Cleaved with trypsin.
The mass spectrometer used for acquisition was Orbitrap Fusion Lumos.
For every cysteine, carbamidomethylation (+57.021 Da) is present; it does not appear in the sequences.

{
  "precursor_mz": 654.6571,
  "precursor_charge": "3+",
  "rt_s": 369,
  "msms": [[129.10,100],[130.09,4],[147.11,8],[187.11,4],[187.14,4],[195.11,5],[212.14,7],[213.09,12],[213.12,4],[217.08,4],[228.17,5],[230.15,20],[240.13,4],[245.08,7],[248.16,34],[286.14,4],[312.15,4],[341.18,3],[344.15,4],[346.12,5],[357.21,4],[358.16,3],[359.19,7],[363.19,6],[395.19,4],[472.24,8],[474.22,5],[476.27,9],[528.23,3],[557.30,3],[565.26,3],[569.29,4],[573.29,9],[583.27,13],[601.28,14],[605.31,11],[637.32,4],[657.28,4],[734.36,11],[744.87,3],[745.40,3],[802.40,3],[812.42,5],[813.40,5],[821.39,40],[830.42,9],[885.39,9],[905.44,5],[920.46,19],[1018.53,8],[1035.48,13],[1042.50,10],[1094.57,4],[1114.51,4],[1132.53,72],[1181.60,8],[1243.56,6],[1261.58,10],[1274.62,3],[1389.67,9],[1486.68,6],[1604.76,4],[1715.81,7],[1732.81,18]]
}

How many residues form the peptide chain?
It has 17 residues.

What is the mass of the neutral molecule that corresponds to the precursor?
1960.949 Da, where the mass equals 3 times (m/z − 1.00728).

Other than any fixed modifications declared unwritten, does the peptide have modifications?
No, none to report.

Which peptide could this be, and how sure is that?
TKEDVKEPDVSEELDTK, very strong

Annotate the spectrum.
147.11 [y_1 +K], 248.16 [y_2 +T], 363.19 [y_3 +D], 476.27 [y_4 +L], 605.31 [y_5 +E], 734.36 [y_6 +E], 821.39 [y_7 +S], 920.46 [y_8 +V], 1035.48 [y_9 +D], 1132.53 [y_10 +P], 1261.58 [y_11 +E], 1389.67 [y_12 +K], 744.87 [y_13^2 +V], 1732.81 [y_15 +ED], 230.15 [b_2 +TK], 359.19 [b_3 +E], 474.22 [b_4 +D], 573.29 [b_5 +V], 830.42 [b_7 +KE], 1042.50 [b_9 +PD], 1486.68 [b_13], 129.10 [y_1-H2O], 130.09 [y_1-NH3], 1243.56 [y_11-H2O], 212.14 [b_2-H2O], 213.12 [b_2-NH3], 341.18 [b_3-H2O], 812.42 [b_7-H2O], 813.40 [b_7-NH3], 187.11 [internal VS], 213.09 [internal PD], 217.08 [internal SE], 228.17 [internal VK], 245.08 [internal ED], 312.15 [internal PDV], 344.15 [internal EDV], 346.12 [internal SEE], 357.21 [internal VKE], 358.16 [internal ELD], 472.24 [internal KEDV], 528.23 [internal PDVSE], 657.28 [internal PDVSEE]

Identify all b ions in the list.
b2, b3, b4, b5, b7, b9 and b13.

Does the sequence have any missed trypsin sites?
2, on the C-terminal side of K2 and K6.

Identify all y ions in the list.
y1, y2, y3, y4, y5, y6, y7, y8, y9, y10, y11, y12, y13 and y15.